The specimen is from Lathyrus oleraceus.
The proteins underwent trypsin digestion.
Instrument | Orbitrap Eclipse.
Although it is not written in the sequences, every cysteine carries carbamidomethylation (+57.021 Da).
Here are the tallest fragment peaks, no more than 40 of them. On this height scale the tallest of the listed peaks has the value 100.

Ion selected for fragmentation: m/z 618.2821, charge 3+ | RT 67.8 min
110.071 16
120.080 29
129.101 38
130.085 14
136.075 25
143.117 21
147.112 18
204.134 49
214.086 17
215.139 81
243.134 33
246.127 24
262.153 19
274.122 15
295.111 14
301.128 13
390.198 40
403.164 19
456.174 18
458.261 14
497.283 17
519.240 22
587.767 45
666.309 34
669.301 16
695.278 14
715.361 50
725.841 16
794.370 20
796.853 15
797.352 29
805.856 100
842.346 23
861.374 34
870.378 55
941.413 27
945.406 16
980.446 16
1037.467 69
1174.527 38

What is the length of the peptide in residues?
Its length is 15 residues.

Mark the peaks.
110.071 [Imm-H]; 120.080 [Imm-F]; 129.101 [y1-H2O]; 130.085 [y1-NH3]; 136.075 [Imm-Y]; 147.112 [y1]; 204.134 [y2]; 215.139 [a2]; 243.134 [b2]; 246.127 [internal CL-CO]; 274.122 [internal CL]; 301.128 [internal YH]; 390.198 [y4]; 403.164 [b3]; 519.240 [y5]; 587.767 [y10++]; 666.309 [y6]; 669.301 [y11++]; 725.841 [y12++]; 794.370 [y7]; 796.853 [y13-H2O++]; 805.856 [y13++]; 861.374 [y14-H2O++]; 870.378 [y14++]; 980.446 [y8]; 1037.467 [y9]; 1174.527 [y10]

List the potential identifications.
LECLYHGWQFEGEGK (0.99)

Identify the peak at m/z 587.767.
m/z 587.767 = y10++; the last 10 residues (HGWQFEGEGK), charge 2+.

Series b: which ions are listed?
b2 and b3.

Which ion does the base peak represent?
The peak at m/z 805.856 is assigned to y13++, which represents the last 13 residues (CLYHGWQFEGEGK), charge 2+.

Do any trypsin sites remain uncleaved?
No site was missed.